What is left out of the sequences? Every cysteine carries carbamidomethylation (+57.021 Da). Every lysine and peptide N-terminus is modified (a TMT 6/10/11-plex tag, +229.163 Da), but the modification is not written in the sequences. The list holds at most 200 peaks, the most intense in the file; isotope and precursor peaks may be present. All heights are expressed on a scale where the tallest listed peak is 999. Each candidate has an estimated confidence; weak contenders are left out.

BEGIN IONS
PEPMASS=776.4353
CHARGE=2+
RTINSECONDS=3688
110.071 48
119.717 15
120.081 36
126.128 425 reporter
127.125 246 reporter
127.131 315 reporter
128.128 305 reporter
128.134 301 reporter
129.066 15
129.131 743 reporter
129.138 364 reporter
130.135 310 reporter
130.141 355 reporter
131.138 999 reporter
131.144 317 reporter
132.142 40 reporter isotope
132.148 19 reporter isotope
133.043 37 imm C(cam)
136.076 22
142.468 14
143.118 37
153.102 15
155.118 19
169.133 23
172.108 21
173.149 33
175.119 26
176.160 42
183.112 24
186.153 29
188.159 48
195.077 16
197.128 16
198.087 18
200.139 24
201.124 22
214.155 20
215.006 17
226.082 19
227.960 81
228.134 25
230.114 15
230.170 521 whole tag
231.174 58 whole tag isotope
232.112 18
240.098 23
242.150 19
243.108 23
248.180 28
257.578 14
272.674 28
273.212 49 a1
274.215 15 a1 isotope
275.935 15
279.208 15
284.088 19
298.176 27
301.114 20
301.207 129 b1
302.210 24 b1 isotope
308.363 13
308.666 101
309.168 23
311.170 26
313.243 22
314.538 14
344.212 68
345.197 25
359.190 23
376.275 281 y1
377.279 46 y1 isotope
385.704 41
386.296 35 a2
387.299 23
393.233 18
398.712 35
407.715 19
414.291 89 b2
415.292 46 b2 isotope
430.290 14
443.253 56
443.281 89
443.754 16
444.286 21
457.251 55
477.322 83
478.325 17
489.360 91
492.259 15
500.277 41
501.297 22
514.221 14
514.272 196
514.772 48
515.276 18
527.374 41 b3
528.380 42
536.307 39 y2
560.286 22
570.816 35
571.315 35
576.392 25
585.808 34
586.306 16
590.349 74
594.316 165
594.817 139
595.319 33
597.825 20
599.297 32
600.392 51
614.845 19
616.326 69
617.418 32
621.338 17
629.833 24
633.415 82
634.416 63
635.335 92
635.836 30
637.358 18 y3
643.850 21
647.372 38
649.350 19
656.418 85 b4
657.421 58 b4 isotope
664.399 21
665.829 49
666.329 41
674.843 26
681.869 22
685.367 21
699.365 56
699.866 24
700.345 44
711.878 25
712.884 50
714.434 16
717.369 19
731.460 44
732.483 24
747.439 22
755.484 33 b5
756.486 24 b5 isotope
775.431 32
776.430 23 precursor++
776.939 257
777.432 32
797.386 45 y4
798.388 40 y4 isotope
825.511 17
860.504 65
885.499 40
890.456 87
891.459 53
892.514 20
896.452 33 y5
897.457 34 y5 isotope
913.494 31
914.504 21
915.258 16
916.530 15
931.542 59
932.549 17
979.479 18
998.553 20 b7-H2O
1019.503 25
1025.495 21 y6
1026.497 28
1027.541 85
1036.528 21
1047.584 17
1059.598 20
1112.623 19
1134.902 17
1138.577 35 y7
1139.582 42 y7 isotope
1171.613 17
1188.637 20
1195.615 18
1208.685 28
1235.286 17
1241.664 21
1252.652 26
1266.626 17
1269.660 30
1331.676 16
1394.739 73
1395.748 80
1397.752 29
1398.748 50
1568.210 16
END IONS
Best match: AILEVCTCK, probability 99%
Mods: only the fixed ones; Precursor mass error: -0.4 ppm; Explained intensity: 55%; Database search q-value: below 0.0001; Precursor neutral mass: 1550.856 Da; Residues the ladder does not order: none

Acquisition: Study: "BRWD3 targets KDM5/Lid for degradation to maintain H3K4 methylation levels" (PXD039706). Sample origin: Drosophila melanogaster. Conditions of this sample: material: embryos; time: 18-24 h after egg laying; extract: anti-HA immunoprecipitation; mixed conditions: BRWD3-HA IP and Oregon-R control IP, 3 replicates each. The proteins had been digested by trypsin. Data were collected with HCD fragmentation on Orbitrap Fusion.